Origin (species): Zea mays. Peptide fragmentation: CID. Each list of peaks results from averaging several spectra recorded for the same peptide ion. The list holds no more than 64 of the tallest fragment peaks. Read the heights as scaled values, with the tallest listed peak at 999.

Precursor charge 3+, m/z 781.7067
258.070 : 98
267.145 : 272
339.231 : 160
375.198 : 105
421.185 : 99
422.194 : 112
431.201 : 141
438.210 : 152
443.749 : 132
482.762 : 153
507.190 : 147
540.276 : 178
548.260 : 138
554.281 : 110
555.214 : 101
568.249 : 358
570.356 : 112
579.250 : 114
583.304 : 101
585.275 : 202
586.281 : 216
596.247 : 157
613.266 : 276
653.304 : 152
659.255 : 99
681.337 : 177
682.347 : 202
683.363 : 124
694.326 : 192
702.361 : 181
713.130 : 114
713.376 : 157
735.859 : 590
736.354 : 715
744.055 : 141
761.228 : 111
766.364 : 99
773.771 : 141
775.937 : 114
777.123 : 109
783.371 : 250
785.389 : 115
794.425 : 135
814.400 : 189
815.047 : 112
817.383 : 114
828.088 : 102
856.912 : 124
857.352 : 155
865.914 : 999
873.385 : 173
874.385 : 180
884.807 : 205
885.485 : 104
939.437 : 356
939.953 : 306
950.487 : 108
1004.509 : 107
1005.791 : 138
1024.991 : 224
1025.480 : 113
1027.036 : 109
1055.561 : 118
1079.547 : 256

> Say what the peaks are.
431.201 -> y4 | 681.337 -> y6 | 794.425 -> y7 | 482.762 -> y9++ | 1079.547 -> y10 | 540.276 -> y10++ | 735.859 -> y13++ | 817.383 -> y14++ | 865.914 -> y15++ | 939.437 -> y16++ | 1024.991 -> y18++ | 613.266 -> b5 | 873.385 -> b7 | 596.247 -> b5-NH3 | 267.145 -> a2 | 585.275 -> a5 | 507.190 -> int(PYMN[+0.9840]) | 555.214 -> int(YPYM) | 736.354 -> y13++ M+1 | 874.385 -> b7 M+1 | 939.953 -> y16++ M+1 | 1025.480 -> y18++ M+1

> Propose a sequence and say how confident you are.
{"FFGNFPYPYMN[+0.9840]GLLHLGHAF": 0.98}

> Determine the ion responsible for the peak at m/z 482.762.
The signal at m/z 482.762 corresponds to y9++, namely the last 9 residues (GLLHLGHAF), charge 2+.

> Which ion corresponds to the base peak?
At m/z 865.914 the ion is y15++, which denotes the last 15 residues (PYPYMNGLLHLGHAF), charge 2+.